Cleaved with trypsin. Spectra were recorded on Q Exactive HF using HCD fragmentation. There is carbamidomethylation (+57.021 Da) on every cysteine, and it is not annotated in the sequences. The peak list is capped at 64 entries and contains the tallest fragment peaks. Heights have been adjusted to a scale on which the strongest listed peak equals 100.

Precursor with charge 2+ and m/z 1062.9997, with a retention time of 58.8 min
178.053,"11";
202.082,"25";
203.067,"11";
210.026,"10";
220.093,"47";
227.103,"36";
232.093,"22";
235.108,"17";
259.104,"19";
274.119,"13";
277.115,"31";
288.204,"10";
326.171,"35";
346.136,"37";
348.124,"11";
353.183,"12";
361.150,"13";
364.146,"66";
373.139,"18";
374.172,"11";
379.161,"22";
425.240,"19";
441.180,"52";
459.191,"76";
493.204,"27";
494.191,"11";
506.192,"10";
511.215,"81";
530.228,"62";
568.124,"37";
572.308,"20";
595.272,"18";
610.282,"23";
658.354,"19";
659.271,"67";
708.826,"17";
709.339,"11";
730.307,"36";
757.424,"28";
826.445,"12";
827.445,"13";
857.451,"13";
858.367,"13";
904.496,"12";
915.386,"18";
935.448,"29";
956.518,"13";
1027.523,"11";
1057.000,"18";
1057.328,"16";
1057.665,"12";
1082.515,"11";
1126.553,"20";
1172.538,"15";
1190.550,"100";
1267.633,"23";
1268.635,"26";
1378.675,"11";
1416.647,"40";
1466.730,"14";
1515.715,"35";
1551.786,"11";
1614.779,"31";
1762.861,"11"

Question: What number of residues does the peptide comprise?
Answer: 20 residues long.

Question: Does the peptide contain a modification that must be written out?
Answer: Yes. To report: cyclisation to pyroglutamate on the N-terminus and oxidation on M4.

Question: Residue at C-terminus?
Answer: N, asparagine.

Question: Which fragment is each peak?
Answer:
b11: 1190.55
y5: 511.22
b4: 459.19
b6: 659.27
y4: 364.15
b5: 530.23
b4-18: 441.18
y2: 220.09
b13: 1416.65
y4-18: 346.14
b7: 730.31
internal PE: 227.10
b14: 1515.72
internal PEV: 326.17
b15: 1614.78
y3: 277.12
y9: 935.45
y5-18: 493.20
y12 isotope: 1268.64
y2-18: 202.08
y12: 1267.63
y6: 610.28
internal SGS: 232.09
internal FSGS: 379.16
b11-64: 1126.55
internal PEVVF: 572.31
y3-18: 259.10
internal PEVV: 425.24
b9: 915.39
b6-64: 595.27
b13^2: 708.83
internal FS: 235.11
b11-18: 1172.54
y14: 1466.73
b8: 858.37
y5-17: 494.19
internal FPE: 374.17
y10: 1082.52
y2-17: 203.07
y13-17: 1378.68
internal M[Oxidation]AE: 348.12

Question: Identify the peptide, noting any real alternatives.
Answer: [Gln->pyro-Glu]-QISM[Oxidation]AEAQGKFPEVVFSGSN (very high)